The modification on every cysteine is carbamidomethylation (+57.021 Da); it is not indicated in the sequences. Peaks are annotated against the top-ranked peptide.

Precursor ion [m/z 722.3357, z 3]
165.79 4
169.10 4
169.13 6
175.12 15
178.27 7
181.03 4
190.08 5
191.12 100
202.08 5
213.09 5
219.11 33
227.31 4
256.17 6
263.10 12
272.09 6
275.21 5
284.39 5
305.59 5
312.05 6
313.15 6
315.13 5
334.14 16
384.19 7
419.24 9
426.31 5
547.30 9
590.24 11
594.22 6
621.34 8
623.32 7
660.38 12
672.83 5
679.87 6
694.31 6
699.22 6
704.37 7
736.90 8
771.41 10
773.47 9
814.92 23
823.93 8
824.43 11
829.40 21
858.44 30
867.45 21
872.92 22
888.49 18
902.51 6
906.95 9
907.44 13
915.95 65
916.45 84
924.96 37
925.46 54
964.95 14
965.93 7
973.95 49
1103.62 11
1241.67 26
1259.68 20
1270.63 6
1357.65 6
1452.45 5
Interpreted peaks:
m/z 191.12: a2
m/z 925.46: y17-H3PO4^2 13C
m/z 973.95: y17^2
m/z 924.96: y17-H3PO4^2
m/z 219.11: b2
m/z 872.92: y15^2
m/z 829.40: y14^2
m/z 867.45: y16-H3PO4^2
m/z 1259.68: y11-H3PO4
m/z 888.49: y7
m/z 334.14: b3
m/z 175.12: y1
m/z 964.95: y17-H2O^2
m/z 660.38: y5
m/z 263.10: int(FD)
m/z 824.43: y15-H3PO4^2 13C
m/z 1103.62: y9
m/z 773.47: y6
m/z 419.24: y3
m/z 547.30: y4
m/z 736.90: y13-H3PO4^2
m/z 823.93: y15-H3PO4^2
m/z 1357.65: y11
m/z 679.87: y12-H3PO4^2
m/z 1270.63: y10
m/z 202.08: int(SN)
Possible identities: {"AFDSSSNVSS[Phospho]SKDLLQMLR": 0.60, "AFDSSSNVS[Phospho]SSKDLLQMLR": 0.20, "AFDSSSNVSSS[Phospho]KDLLQMLR": 0.15}
Positional isomers that this scan does not fully resolve.
Measured neutral mass: 2163.985 Da

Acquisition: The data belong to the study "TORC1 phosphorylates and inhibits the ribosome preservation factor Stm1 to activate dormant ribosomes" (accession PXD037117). Species in the dataset: Saccharomyces cerevisiae and Homo sapiens. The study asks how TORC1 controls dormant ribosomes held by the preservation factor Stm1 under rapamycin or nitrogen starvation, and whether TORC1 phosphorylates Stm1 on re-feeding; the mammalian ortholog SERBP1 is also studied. Experimental condition: extract: phosphopeptides (Fe(III)-IMAC enrichment). Instrument | Orbitrap Fusion Lumos.